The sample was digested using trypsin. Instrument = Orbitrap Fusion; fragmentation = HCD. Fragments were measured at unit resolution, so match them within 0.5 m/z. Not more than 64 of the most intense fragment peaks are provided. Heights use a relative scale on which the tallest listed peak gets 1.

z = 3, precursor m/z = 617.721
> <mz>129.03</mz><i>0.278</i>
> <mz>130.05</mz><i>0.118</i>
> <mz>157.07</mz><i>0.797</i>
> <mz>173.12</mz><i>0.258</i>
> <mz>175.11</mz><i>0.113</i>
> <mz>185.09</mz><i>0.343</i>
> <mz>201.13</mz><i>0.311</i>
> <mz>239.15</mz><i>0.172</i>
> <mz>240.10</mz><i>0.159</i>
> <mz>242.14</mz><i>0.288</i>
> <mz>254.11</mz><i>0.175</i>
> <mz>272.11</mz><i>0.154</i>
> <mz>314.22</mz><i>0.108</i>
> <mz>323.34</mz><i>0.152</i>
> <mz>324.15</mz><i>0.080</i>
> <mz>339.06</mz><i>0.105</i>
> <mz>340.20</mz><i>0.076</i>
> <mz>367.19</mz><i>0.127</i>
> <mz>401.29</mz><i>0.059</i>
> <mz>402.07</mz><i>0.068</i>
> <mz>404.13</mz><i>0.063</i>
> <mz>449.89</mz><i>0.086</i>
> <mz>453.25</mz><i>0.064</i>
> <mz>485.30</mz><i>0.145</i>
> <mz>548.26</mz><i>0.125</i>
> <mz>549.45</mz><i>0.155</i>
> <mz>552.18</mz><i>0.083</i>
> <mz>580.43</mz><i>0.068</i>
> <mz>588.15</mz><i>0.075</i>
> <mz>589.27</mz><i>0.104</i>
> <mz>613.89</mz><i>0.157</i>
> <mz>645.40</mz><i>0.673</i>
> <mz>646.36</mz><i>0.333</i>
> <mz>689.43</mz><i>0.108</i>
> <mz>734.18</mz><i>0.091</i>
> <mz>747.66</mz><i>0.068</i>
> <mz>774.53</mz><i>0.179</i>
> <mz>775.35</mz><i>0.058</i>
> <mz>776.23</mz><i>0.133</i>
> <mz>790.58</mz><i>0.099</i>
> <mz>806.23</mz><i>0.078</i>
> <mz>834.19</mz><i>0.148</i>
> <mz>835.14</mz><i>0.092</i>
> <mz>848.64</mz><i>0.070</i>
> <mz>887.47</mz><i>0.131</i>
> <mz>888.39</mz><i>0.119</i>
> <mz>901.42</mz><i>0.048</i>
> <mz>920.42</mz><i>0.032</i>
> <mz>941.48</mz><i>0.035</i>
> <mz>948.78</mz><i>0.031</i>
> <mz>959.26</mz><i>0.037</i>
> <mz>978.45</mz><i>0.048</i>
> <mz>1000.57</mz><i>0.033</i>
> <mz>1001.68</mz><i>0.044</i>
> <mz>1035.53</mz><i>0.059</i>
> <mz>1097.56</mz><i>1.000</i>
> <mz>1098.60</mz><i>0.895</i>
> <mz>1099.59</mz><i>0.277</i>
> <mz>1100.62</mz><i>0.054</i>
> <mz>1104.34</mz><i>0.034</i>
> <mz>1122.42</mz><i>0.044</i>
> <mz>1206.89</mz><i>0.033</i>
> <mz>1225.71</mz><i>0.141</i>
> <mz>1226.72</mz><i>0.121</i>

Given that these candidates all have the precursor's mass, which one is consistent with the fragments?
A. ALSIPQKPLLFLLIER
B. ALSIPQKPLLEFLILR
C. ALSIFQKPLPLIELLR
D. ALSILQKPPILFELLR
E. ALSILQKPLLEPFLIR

Answer E: ALSILQKPLLEPFLIR.

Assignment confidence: high
Fragment annotation: 1097.56 (y9); 157.07 (a2 or y1-18); 645.40 (y5); 185.09 (b2); 646.36 (y5 iso1); 201.13 (y3(2+)); 774.53 (y6); 254.11 (b3-18); 549.45 (y9(2+)); 272.11 (b3); 323.34 (y5(2+)); 834.19 (y14(2+)); 1225.71 (y10); 887.47 (y7); 367.19 (b4-18); 548.26 (y4); 1226.72 (y10 iso1); 175.11 (y1); 790.58 (y13(2+)); 734.18 (y12(2+)); 401.29 (y3); 775.35 (y6 iso1); 1000.57 (y8); 1206.89 (b11)